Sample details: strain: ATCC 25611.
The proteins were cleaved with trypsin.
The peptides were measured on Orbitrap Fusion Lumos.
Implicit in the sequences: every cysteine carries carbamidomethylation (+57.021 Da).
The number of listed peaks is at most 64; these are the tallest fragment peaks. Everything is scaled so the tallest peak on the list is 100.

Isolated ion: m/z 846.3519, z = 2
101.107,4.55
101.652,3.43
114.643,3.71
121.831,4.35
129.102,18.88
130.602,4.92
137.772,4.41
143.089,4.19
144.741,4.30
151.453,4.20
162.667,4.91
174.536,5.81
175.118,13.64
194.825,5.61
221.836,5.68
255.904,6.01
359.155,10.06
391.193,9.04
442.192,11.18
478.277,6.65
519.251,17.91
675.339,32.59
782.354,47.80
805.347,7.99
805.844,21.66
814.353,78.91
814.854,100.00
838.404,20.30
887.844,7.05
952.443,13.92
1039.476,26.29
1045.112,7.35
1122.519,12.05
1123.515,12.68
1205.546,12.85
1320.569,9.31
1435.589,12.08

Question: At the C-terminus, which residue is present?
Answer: Arginine, R.

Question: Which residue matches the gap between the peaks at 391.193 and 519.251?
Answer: A residue mass of 128.059, that of glutamine (Q), matches the observed gap of 128.058.

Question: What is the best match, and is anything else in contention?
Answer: KDDM[+15.9949]M[+15.9949]SNYGVQSER [0.99]

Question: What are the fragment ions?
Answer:
a(1): 101.107
y(1): 175.118
b(3): 359.155
y(3): 391.193
b(4)-CH4SO: 442.192
y(4): 519.251
y(6): 675.339
prec-CH4SO++: 814.353
prec-CH4SO++ isotope: 814.854
y(7): 838.404
y(8): 952.443
y(9): 1039.476
y(10)-CH4SO: 1122.519
y(10)-CH4SO isotope: 1123.515